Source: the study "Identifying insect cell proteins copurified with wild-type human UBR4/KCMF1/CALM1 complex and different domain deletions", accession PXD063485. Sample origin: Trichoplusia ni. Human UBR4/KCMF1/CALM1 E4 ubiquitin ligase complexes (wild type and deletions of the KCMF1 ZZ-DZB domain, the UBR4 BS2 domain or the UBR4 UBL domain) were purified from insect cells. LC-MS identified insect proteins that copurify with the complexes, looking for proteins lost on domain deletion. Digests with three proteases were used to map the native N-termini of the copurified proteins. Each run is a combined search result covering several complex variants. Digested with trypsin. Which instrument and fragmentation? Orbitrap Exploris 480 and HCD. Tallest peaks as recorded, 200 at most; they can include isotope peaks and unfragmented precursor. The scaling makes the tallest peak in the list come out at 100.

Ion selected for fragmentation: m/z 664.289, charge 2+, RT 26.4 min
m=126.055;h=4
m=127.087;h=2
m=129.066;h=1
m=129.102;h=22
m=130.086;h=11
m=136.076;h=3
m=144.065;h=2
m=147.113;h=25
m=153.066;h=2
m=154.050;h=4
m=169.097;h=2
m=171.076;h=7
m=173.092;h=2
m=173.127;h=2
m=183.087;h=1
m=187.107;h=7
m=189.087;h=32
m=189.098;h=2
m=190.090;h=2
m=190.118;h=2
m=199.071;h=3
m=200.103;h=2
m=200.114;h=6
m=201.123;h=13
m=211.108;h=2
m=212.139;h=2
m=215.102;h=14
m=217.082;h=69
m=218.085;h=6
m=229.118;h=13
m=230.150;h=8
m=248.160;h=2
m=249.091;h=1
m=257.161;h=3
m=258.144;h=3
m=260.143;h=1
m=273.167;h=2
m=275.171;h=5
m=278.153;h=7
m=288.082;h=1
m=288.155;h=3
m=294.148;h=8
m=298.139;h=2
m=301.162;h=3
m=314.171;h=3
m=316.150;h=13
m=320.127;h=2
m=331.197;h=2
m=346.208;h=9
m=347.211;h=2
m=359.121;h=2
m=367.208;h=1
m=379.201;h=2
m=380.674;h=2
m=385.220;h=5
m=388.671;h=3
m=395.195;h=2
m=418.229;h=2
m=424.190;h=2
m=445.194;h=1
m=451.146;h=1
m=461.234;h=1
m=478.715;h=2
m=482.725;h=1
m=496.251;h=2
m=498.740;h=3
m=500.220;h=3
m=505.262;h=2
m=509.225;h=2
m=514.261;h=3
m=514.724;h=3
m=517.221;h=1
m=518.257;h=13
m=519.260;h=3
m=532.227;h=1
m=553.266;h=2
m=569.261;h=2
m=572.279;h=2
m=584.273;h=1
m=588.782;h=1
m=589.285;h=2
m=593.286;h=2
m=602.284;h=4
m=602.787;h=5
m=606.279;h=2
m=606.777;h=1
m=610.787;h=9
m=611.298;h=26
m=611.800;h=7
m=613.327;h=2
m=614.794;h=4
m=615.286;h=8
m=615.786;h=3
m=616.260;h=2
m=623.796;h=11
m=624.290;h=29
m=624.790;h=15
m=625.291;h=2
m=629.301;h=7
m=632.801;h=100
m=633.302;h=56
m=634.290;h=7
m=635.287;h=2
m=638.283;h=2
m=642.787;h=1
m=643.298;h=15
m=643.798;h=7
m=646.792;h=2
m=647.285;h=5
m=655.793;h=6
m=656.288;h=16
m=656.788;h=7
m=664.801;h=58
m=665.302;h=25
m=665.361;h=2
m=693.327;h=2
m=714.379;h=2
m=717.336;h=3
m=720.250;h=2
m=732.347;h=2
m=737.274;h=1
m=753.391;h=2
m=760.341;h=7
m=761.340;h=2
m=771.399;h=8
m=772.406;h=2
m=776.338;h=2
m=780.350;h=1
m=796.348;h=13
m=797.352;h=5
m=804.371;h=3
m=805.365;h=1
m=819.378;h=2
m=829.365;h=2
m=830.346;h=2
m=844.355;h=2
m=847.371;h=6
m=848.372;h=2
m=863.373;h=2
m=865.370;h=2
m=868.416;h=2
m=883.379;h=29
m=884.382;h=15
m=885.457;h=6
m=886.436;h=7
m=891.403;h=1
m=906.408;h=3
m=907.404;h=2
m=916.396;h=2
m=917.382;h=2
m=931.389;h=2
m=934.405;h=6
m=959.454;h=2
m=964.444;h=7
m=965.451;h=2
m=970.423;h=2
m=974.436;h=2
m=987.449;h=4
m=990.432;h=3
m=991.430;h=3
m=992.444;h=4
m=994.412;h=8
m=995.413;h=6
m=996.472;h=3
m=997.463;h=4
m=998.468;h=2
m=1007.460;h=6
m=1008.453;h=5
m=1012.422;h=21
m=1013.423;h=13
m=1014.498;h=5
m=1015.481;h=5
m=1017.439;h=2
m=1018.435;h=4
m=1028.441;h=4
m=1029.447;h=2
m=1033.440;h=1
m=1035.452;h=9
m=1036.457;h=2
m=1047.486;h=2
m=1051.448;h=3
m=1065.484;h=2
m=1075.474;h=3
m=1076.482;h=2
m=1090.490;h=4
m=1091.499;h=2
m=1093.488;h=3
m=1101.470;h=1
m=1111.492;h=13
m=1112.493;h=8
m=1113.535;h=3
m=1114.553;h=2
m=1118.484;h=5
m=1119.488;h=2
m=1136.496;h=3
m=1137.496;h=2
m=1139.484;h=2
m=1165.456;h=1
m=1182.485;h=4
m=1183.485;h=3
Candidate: SEVESYDGDAQK (99%)
PTMs: none | Chemical formula: C54H82N14O25 | Explained intensity: 31% | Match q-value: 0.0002 | Taxon: Trichoplusia ni | Observed mass: 1326.563 Da | Order not fixed by the main ion series: S1-E2, Y6-D7
Fragment annotation: {"129.102": "y1-H2O", "130.086": "y1-NH3", "136.076": "imm Y", "147.113": "y1", "189.087": "a2", "190.090": "a2 isotope", "199.071": "b2-H2O", "217.082": "b2", "218.085": "b2 isotope", "257.161": "y2-H2O", "258.144": "y2-NH3", "275.171": "y2", "288.082": "internal DGD", "288.155": "a3", "298.139": "b3-H2O", "316.150": "b3", "346.208": "y3", "347.211": "y3 isotope", "359.121": "internal DGDA", "445.194": "b4", "451.146": "internal YDGD", "461.234": "y4", "518.257": "y5", "519.260": "y5 isotope", "532.227": "b5", "616.260": "y6-NH3", "796.348": "y7", "797.352": "y7 isotope", "865.370": "y8-H2O", "883.379": "y8", "884.382": "y8 isotope", "994.412": "y9-H2O", "995.413": "y9-H2O isotope", "1012.422": "y9", "1013.423": "y9 isotope", "1093.488": "y10-H2O", "1111.492": "y10", "1112.493": "y10 isotope"}